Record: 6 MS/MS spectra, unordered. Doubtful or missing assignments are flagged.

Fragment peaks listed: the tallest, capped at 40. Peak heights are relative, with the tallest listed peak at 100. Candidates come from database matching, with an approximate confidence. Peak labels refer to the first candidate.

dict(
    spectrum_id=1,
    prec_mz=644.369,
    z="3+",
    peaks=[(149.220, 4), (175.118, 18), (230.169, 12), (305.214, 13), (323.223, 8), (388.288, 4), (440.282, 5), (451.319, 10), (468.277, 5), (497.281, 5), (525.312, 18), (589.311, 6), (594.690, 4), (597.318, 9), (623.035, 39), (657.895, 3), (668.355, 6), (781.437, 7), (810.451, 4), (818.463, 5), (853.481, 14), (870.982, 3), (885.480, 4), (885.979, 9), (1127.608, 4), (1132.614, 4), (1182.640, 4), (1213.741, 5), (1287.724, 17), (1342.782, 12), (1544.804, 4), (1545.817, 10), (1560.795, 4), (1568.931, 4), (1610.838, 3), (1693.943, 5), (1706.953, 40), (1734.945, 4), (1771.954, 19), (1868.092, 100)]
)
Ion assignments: y(1) 175.12, tag ion 305.21, a(1) 440.28, b(1) 468.28, y(5)-CH4SO 525.31, y(5) 589.31, b(2) 597.32, p-CH4SO+++ 623.04, b(3) 668.36, b(4) 781.44, b(5) 1213.74, b(6) 1342.78
Rank 1: (+304.21)-YEALK(+304.21)EPM(+15.99)VAR
ID confidence: 0.99
Close rivals: n/a
Mods: a TMTpro tag on the N-terminus, a TMTpro tag on K5 and oxidation on M8; Protein match: Spectrin alpha chain, non-erythrocytic 1 (Sptan1, P16546)

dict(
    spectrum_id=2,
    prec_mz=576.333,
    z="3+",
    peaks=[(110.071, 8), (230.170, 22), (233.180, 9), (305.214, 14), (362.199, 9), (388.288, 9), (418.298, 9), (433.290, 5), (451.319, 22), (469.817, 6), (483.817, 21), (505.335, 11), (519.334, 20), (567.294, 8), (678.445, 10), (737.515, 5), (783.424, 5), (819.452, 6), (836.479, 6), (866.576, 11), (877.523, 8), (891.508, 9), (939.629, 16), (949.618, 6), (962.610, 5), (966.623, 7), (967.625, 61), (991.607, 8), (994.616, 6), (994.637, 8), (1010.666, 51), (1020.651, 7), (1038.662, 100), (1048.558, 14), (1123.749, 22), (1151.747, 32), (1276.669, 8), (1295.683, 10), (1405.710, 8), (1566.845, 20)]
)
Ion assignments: tag ion 305.21, b(1) 418.30, y(1) 451.32, b(2) 567.29, b(4)-NH3 819.45, b(4) 836.48, y(5) 891.51, b(6) 1048.56, b(8) 1276.67
Rank 1: [+304.2071]-LC[+45.9877]LRPDIDK[+304.2071]
ID confidence: 0.90
Close rivals: n/a
Protein match: 1-phosphatidylinositol 4,5-bisphosphate phosphodiesterase beta-3 (Plcb3, P51432)

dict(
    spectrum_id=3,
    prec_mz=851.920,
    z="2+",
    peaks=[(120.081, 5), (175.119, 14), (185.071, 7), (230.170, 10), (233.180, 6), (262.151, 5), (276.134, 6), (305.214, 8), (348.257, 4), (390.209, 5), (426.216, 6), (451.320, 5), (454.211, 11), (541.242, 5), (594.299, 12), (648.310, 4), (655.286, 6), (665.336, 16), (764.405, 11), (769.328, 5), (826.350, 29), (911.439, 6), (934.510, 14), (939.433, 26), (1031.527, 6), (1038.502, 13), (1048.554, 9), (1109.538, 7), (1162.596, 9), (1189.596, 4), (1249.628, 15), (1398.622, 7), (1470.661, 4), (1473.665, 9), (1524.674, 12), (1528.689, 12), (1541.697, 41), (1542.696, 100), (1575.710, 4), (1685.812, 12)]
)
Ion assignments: imm F 120.08, y(1) 175.12, y(2) 262.15, int. FQ 276.13, tag ion 305.21, y(3) 390.21, a(1) 426.22, b(1) 454.21, b(2) 541.24, y(5) 594.30, y(6)-NH3 648.31, b(3) 655.29, y(6) 665.34, y(7) 764.41, b(4) 769.33, b(5) 826.35, a(6) 911.44, y(9) 934.51, b(6) 939.43, y(10)-NH3 1031.53, b(7) 1038.50, y(10) 1048.55, b(8) 1109.54, y(11) 1162.60, y(12) 1249.63
Rank 1: [+304.2071]-C[+45.9877]SNNGLVAGFQSR
ID confidence: 0.90
Close rivals: n/a
Protein match: Dermatopontin (Dpt, Q9QZZ6)

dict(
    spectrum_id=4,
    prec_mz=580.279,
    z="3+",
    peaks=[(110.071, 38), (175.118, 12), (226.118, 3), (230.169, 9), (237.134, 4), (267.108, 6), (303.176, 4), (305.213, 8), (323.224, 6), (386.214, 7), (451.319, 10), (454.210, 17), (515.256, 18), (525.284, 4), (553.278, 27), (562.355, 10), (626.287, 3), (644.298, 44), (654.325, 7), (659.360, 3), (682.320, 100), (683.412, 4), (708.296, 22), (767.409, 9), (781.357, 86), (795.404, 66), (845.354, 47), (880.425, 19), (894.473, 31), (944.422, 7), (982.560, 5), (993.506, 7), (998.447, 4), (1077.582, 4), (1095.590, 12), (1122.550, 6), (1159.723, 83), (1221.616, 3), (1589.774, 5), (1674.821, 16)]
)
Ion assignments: imm H 110.07, y(1) 175.12, int. VH 237.13, int. HE 267.11, y(2) 303.18, tag ion 305.21, y(3)-CH4SO 386.21, b(1) 454.21, y(4)-CH4SO 515.26, a(2) 525.28, b(2) 553.28, y(5)-CH4SO 644.30, a(3) 654.33, b(3) 682.32, y(5) 708.30, a(4) 767.41, y(6)-CH4SO 781.36, b(4) 795.40, y(6) 845.35, y(7)-CH4SO 880.43, b(5) 894.47, y(7) 944.42, y(8)-CH4SO 993.51, y(9)-CH4SO 1122.55, y(10)-CH4SO 1221.62
Rank 1: [+304.2071]-C[+45.9877]VELVHEEM[+15.9949]QR
ID confidence: 0.90
Close rivals: n/a
Protein match: Dynamin-1-like protein (Dnm1l, Q8K1M6)

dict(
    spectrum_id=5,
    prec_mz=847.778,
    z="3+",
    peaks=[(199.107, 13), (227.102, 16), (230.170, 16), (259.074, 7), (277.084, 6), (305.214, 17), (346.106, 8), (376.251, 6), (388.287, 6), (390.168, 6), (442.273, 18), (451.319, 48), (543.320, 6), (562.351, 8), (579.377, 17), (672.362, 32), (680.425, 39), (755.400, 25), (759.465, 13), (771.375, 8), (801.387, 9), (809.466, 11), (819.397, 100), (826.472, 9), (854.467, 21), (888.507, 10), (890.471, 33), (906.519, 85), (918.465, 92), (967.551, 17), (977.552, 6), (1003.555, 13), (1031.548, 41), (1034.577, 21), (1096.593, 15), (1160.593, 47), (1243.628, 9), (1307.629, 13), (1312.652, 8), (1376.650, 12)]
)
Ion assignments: int. PE-CO 199.11, int. PE 227.10, int. EM(+15.99)-H2O 259.07, int. EM(+15.99) 277.08, tag ion 305.21, int. LEM(+15.99) 390.17, b(1) 442.27, y(1) 451.32, b(2) 543.32, y(2)-NH3 562.35, y(2) 579.38, b(3) 672.36, y(3) 680.43, b(4)-CH4SO 755.40, b(4)-H2O 801.39, y(4) 809.47, b(4) 819.40, b(5)-CH4SO 854.47, y(5)-H2O 888.51, a(5) 890.47, y(5) 906.52, b(5) 918.47, b(6)-CH4SO 967.55, y(6) 977.55, a(6) 1003.56, b(6) 1031.55, y(7) 1034.58, b(7)-CH4SO 1096.59, b(7) 1160.59, b(8)-CH4SO 1243.63, b(8) 1307.63, b(9)-H2O 1376.65
Rank 1: (+304.21)-HTEM(+15.99)VLEM(+15.99)SIGAPETQK(+304.21)
ID confidence: 0.99
Close rivals: n/a
Mods: a TMTpro tag on the N-terminus, oxidation on M4, oxidation on M8 and a TMTpro tag on K17; Protein match: Surfactant protein C (Sftpc, P21841)

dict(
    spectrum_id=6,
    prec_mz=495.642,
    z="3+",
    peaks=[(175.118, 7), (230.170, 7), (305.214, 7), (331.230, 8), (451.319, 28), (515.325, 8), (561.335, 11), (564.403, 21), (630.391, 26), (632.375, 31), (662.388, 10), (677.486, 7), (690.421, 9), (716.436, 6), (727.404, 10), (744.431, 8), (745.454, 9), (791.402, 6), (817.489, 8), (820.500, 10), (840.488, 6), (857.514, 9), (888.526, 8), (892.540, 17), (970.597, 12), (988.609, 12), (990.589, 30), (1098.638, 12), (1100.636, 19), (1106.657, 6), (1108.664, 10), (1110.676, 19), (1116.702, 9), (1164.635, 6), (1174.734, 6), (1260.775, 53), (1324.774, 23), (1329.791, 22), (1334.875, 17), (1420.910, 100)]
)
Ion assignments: tag ion 305.21, y(1) 451.32, b(2)-NH3 515.33, y(2) 564.40, y(3) 677.49, b(4)-CH4SO 744.43, b(4)-NH3 791.40, b(5)-CH4SO 857.51, b(6)-CH4SO 970.60
Rank 1: (+304.21)-RAM(+15.99)ELLK(+304.21)
ID confidence: 0.60
Close rivals: (+304.21)-RAM(+15.99)EILK(+304.21) 0.30

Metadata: This sample is of Mus musculus origin. Proteins were subjected to digestion with trypsin. The peptides were measured on Orbitrap Fusion Lumos.